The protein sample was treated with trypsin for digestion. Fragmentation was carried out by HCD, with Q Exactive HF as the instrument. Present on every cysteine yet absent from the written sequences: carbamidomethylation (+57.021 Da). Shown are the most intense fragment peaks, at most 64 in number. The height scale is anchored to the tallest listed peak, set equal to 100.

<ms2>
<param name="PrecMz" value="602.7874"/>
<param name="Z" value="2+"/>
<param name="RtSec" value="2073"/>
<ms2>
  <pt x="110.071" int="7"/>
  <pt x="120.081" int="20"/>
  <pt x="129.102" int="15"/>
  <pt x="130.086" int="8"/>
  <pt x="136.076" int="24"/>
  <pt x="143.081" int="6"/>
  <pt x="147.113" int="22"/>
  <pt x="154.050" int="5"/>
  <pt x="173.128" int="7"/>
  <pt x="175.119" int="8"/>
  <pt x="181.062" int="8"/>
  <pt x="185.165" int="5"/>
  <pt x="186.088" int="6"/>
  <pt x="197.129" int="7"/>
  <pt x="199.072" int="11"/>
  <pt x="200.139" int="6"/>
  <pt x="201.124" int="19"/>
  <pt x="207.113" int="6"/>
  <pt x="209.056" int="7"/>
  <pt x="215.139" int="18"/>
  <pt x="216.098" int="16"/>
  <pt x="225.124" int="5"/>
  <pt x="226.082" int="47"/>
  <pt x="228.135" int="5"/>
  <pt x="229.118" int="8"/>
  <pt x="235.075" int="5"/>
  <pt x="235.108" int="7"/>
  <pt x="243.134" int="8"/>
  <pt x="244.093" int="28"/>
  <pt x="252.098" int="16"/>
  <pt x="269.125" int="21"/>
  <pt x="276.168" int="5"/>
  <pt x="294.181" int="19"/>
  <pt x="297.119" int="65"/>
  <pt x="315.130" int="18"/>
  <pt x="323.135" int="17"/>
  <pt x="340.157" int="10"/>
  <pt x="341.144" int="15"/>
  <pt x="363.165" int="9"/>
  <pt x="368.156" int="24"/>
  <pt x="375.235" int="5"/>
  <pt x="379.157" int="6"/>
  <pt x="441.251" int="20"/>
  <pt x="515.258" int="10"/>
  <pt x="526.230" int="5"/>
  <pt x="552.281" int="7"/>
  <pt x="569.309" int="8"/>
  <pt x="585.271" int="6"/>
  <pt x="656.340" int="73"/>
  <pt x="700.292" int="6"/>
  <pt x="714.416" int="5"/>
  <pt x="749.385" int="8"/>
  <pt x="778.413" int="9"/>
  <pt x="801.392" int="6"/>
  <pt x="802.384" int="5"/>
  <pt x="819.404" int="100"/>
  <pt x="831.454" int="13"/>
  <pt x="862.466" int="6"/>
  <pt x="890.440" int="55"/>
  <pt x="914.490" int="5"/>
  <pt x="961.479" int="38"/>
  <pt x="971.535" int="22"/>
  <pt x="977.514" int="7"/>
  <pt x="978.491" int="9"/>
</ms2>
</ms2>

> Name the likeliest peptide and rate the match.
ENAAYSQFFK
Reliability: almost certain

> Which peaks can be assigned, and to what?
120.081 F immonium | 129.102 y1-H2O | 130.086 y1-NH3 | 136.076 Y immonium | 143.081 internal AA | 147.113 y1 | 186.088 internal NA | 207.113 internal AY-CO | 216.098 a2 | 226.082 b2-H2O | 235.108 internal AY | 244.093 b2 | 294.181 y2 | 297.119 b3-H2O | 315.130 b3 | 363.165 internal SQF | 368.156 b4-H2O | 441.251 y3 | 526.230 internal YSQF | 552.281 y4-NH3 | 569.309 y4 | 656.340 y5 | 801.392 y6-H2O | 802.384 y6-NH3 | 819.404 y6 | 890.440 y7 | 961.479 y8
Apparently also in the isolation window: GGIM(+15.99)DDLIVTR, charge 2, m/z 603.31; its peaks: 175.119 y1 | 228.135 b3 | 276.168 y2 | 375.235 y3 | 831.454 y7 | 978.491 y8